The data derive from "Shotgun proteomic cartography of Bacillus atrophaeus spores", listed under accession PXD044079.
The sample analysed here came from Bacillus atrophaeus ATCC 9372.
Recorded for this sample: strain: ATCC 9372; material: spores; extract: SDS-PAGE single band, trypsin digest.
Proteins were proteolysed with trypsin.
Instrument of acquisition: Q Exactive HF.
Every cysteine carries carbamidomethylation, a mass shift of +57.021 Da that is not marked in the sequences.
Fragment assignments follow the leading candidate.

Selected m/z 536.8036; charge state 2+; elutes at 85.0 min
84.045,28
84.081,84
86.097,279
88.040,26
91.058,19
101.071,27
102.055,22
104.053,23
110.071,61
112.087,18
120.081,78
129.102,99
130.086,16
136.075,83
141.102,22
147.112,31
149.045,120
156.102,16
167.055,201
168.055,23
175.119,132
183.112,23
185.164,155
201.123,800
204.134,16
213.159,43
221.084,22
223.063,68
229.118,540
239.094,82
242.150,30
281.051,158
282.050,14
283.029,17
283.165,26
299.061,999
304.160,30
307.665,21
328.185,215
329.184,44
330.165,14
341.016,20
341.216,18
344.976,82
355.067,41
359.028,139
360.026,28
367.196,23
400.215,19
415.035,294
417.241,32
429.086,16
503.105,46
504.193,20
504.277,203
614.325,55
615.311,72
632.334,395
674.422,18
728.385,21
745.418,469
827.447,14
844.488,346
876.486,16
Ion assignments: 175.119 is y1 +R; 304.160 is y2 +E; 417.241 is y3 +L; 504.277 is y4 +S; 632.334 is y5 +Q; 745.418 is y6 +I; 844.488 is y7 +V; 229.118 is b2 +DI; 328.185 is b3 +V; 400.215 is y3-NH3; 614.325 is y5-H2O; 615.311 is y5-NH3; 307.665 is y5-H2O(2+); 728.385 is y6-NH3; 88.040 is a1; 201.123 is a2; 185.164 is int(IV-CO); 213.159 is int(IV); 242.150 is int(IQ); 330.165 is int(SLE); 341.216 is int(VIQ); 84.045 is immonium E-H2O; 86.097 is immonium L/I; 101.071 is immonium Q; 102.055 is immonium E; 112.087 is immonium R-NH3
Proposed sequence: DIVIQSLER [confident]
Calculated mass: 1071.5924 Da
Intensity explained: 56%
Protein match: RNA methyltransferase (BATR1942_01625, A0ABM5LU84)
Location: 107-115
Observed mass: 1071.593 Da
Order taken from the database: D1-I2